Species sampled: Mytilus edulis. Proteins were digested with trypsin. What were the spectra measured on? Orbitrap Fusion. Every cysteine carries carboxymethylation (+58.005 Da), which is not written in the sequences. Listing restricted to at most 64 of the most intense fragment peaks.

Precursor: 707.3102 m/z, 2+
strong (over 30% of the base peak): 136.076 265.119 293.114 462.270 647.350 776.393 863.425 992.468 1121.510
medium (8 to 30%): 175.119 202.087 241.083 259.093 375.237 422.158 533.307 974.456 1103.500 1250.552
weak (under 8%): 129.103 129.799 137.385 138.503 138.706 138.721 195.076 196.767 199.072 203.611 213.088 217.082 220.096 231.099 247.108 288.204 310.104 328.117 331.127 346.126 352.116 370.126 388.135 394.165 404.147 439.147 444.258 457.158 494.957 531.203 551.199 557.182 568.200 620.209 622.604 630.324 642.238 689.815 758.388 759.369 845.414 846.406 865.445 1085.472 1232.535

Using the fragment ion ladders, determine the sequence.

Neutral mass 1412.606 Da (precursor m/z 707.3102, 2+).

Start at 19.018 (water plus a proton) and follow the y series from the C-terminus:
y1 175.119: +156.101 = R
y2 288.204: +113.085 = L/I
y3 375.237: +87.033 = S
y4 462.270: +87.033 = S
y5 533.307: +71.037 = A
y6 647.350: +114.043 = N
y7 776.393: +129.043 = E
y8 863.425: +87.032 = S
y9 992.468: +129.043 = E
y10 1121.510: +129.042 = E
y11 1250.552: +129.042 = E
From: last y ion; to: whole peptide (MH+); difference: 163.06 = Y

b ladder, starting at 1.007 for a proton, read from the N-terminus:
b2 293.114: +292.107 = a gap (could be E + Y, in either order)
b3 422.158: +129.044 = E
b4 551.199: +129.041 = E

YEEESENASSLR, calculated mass 1412.606 Da, is the peptide that was matched. The ladders do not distinguish L from I.

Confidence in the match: very strong
Peaks accounted for:
136.076	Y immonium
175.119	y1
199.072	ES-H2O internal
217.082	ES internal
231.099	EE-CO internal
241.083	EE-H2O internal
259.093	EE internal
265.119	a2
288.204	y2
293.114	b2
328.117	EES-H2O internal
331.127	SEN internal
346.126	EES internal
370.126	EEE-H2O internal
375.237	y3
388.135	EEE internal
394.165	a3
404.147	b3-H2O
422.158	b3
444.258	y4-H2O
462.270	y4
533.307	y5
551.199	b4
630.324	y6-NH3
647.350	y6
758.388	y7-H2O
759.369	y7-NH3
776.393	y7
845.414	y8-H2O
846.406	y8-NH3
863.425	y8
974.456	y9-H2O
992.468	y9
1103.500	y10-H2O
1121.510	y10
1232.535	y11-H2O
1250.552	y11